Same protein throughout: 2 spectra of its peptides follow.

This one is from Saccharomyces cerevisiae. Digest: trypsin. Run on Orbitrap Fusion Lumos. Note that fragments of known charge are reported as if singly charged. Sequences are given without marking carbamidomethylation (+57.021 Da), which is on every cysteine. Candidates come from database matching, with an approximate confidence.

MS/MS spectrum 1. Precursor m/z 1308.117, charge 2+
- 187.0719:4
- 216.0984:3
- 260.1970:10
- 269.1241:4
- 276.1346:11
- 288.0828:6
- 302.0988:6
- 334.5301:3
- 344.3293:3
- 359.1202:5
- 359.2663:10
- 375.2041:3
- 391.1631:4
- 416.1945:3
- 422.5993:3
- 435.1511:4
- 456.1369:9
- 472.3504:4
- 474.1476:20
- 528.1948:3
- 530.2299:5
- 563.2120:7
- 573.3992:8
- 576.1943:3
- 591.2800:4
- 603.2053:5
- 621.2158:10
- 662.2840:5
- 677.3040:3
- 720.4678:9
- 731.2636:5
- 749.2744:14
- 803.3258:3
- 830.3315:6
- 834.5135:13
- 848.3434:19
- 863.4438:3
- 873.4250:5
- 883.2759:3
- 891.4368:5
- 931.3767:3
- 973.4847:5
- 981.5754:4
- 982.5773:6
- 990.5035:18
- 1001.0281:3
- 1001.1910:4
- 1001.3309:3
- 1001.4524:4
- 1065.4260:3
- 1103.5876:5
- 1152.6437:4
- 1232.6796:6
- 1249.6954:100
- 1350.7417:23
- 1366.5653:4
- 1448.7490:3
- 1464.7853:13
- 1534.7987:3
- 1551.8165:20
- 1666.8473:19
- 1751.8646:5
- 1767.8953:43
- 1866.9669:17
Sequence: DADGDFQVTDSNTPGNFNFTLVLK
Match confidence: near certain
Alternatives: n/a
Ions assigned: 187.0719 = b2 | 216.0984 = int(NT) | 260.1970 = y2 | 269.1241 = int(PGN) | 276.1346 = int(FQ) | 288.0828 = int(DGD) | 302.0988 = b3 | 359.1202 = b4 | 359.2663 = y3 | 375.2041 = int(FQV) | 391.1631 = int(DFQ) | 416.1945 = int(PGNF) | 435.1511 = int(DGDF) | 456.1369 = b5-H2O | 472.3504 = y4 | 474.1476 = b5 | 573.3992 = y5 | 603.2053 = b6-H2O | 621.2158 = b6 | 677.3040 = int(PGNFNF) | 720.4678 = y6 | 731.2636 = b7-H2O | 749.2744 = b7 | 830.3315 = b8-H2O | 834.5135 = y7 | 848.3434 = b8 | 931.3767 = b9-H2O | 981.5754 = y8 | 1152.6437 = y10 | 1232.6796 = y11-NH3 | 1249.6954 = y11 | 1350.7417 = y12 | 1464.7853 = y13 | 1534.7987 = y14-NH3 | 1551.8165 = y14 | 1666.8473 = y15 | 1767.8953 = y16 | 1866.9669 = y17

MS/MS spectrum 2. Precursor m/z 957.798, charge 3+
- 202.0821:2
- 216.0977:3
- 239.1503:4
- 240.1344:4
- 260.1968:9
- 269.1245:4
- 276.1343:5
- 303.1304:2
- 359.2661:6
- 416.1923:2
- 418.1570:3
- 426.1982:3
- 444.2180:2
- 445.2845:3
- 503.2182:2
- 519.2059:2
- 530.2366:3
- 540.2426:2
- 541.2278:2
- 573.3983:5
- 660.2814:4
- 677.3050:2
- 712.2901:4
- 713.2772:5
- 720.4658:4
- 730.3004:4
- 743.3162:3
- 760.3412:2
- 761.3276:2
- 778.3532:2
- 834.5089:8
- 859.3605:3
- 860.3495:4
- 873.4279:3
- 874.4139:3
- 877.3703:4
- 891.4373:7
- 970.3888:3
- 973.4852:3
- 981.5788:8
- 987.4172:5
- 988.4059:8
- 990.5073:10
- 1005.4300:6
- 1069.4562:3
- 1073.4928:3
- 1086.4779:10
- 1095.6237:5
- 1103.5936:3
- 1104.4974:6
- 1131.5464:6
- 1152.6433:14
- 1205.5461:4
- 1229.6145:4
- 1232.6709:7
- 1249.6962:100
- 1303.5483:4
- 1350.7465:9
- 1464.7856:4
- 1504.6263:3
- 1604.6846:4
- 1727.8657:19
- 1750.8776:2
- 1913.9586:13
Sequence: QKDADGDFQVTDSNTPGNFNFTLVLK
Match confidence: near certain
Alternatives: n/a
Ions assigned: 202.0821 = int(SN) | 216.0977 = int(NT) | 239.1503 = b2-H2O | 240.1344 = b2-NH3 | 260.1968 = y2 | 269.1245 = int(PGN) | 276.1343 = int(FQ) | 303.1304 = int(SNT) | 359.2661 = y3 | 416.1923 = int(PGNF) | 418.1570 = int(TDSN) | 426.1982 = b4-NH3 | 503.2182 = b9++ | 530.2366 = int(PGNFN) | 540.2426 = b5-H2O | 541.2278 = b5-NH3 | 573.3983 = y5 | 677.3050 = int(PGNFNF) | 712.2901 = b7-H2O | 713.2772 = b7-NH3 | 720.4658 = y6 | 730.3004 = b7 | 761.3276 = b14++ | 834.5089 = y7 | 859.3605 = b8-H2O | 860.3495 = b8-NH3 | 877.3703 = b8 | 981.5788 = y8 | 987.4172 = b9-H2O | 988.4059 = b9-NH3 | 1005.4300 = b9 | 1086.4779 = b10-H2O | 1095.6237 = y9 | 1104.4974 = b10 | 1152.6433 = y10 | 1205.5461 = b11 | 1232.6709 = y11-NH3 | 1249.6962 = y11 | 1303.5483 = b12-NH3 | 1350.7465 = y12 | 1464.7856 = y13 | 1504.6263 = b14-NH3 | 1604.6846 = b15-H2O | 1750.8776 = y16-NH3

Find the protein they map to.
Maintenance of telomere capping protein 1 (MTC1, P47018).

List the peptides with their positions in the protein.
QKDADGDFQVTDSNTPGNFNFTLVLK (361-386), DADGDFQVTDSNTPGNFNFTLVLK (363-386).

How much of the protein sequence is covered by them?
They cover 5% of the protein, 26 of its 478 residues.